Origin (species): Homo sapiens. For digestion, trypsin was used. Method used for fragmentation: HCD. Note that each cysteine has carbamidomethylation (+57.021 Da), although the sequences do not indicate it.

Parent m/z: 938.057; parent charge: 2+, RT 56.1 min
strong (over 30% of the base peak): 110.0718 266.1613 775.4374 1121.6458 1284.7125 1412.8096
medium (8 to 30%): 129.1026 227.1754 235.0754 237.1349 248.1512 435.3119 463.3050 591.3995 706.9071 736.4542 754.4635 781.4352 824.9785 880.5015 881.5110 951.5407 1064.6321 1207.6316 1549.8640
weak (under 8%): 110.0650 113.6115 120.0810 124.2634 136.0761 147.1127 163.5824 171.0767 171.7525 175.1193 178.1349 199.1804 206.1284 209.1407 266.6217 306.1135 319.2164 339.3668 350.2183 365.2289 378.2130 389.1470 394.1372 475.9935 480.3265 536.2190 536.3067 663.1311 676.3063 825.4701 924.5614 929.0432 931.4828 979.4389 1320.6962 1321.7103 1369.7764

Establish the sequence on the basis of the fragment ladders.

Precursor record: m/z 938.057 | charge 2+ | neutral mass 1874.099 Da.

y ladder, starting at 19.018 for water plus a proton, read from the C-terminus:
y1 175.1193: +156.1015 = R
y? 781.4352: +606.3159 = an unread stretch
y? 880.5015: +99.0663 = V
y? 951.5407: +71.0392 = A
y? 1064.6321: +113.0914 = L/I
y? 1121.6458: +57.0137 = G
y? 1284.7125: +163.0667 = Y
y? 1412.8096: +128.0971 = K
y? 1549.8640: +137.0544 = H
Spacing between the final y ion and MH+: 325.24 = an unread stretch

The b-ion series, read from the N-terminus, with a start of 1.007 (one proton):
b2 227.1754: +226.1681 = a mass that would fit L/I + L/I
b4 463.3050: +236.1296 = a gap that could be H + V
b5 591.3995: +128.0945 = K
b6 754.4635: +163.0640 = Y
b8 924.5614: +170.0979 = a gap that could be A + V, or G + L/I

Across the two ladders, b 227.1754 to the complement of y 1549.8640: 99.07 = V

Result: (226.1681 Da)VHKYGLAV(606.3159 Da)R, incomplete where a mass is shown. L stands for leucine or isoleucine, which have the same mass.

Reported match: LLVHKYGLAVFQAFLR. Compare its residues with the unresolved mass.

LL accounts for the 226.1681 gap (calc. 226.168).
FQAFL accounts for the 606.3159 gap (calc. 606.317).
Total: 1874.093 Da calculated, 1874.099 Da from the precursor.

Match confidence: 0.99
Fragment assignments:
175.1193  y1 +R
781.4352  y6
880.5015  y7 +V
951.5407  y8 +A
1064.6321  y9 +L
1121.6458  y10 +G
1284.7125  y11 +Y
1412.8096  y12 +K
706.9071  y12^2
1549.8640  y13 +H
775.4374  y13^2
824.9785  y14^2 +V
881.5110  y15^2 +L
227.1754  b2 +LL
463.3050  b4 +VH
591.3995  b5 +K
754.4635  b6 +Y
924.5614  b8 +GL
736.4542  b6-18
199.1804  a2
435.3119  a4
929.0432  parent-18^2
209.1407  internal VH-28
237.1349  internal VH
266.1613  internal HK
350.2183  internal LVH
365.2289  internal VHK
110.0718  imm H
120.0810  imm F
136.0761  imm Y